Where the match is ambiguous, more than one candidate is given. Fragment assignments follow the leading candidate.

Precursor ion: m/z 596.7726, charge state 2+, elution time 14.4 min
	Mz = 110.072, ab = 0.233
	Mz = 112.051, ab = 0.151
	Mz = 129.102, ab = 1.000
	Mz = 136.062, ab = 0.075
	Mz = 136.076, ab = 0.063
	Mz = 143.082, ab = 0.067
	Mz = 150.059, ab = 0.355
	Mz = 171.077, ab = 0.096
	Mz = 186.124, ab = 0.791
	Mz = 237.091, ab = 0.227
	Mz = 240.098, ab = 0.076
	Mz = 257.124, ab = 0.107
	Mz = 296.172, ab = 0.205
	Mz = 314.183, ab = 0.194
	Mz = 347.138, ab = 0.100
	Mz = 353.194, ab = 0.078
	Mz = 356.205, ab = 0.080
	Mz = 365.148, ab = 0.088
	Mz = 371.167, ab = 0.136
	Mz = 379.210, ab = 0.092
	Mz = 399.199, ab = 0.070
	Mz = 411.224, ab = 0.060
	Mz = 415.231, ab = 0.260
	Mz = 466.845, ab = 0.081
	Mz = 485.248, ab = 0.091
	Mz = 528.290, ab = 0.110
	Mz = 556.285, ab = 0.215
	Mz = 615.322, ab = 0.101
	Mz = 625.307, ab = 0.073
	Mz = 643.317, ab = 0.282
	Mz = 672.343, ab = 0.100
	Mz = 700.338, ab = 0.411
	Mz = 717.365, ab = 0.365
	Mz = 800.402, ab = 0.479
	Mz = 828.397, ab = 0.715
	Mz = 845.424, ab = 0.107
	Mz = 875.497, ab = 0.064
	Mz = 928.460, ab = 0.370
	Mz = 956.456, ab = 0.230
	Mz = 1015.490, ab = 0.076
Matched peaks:
150.059 y(1) +M
237.091 y(2) +S
365.148 y(3) +Q
356.205 b(3) +AQR
485.248 b(4) +E
556.285 b(5) +A
643.317 b(6) +S
700.338 b(7) +G
828.397 b(8) +Q
956.456 b(9) +Q
347.138 y(3)-H2O
625.307 b(6)-H2O
528.290 a(5)
615.322 a(6)
672.343 a(7)
800.402 a(8)
928.460 a(9)
Peptide matches:
1. AQREASGQQSM, secure
Formula: C45H77N17O19S; Monoisotopic mass: 1191.5302 Da; Explained intensity: 48%; Bond coverage: 8 of 10; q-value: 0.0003; Taxon: Homo sapiens; Observed mass: 1191.531 Da; Order taken from the database: A1-R3

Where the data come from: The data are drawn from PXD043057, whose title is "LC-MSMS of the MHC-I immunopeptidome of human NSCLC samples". The analysed material came from Homo sapiens. Sample details: material: lung tumor tissue; clinical group: non-small cell lung carcinoma; extract: MHC class I immunoprecipitation (W6/32), eluted peptides. No protease digestion was performed before the peptides were measured. Instrument used: orbitrap.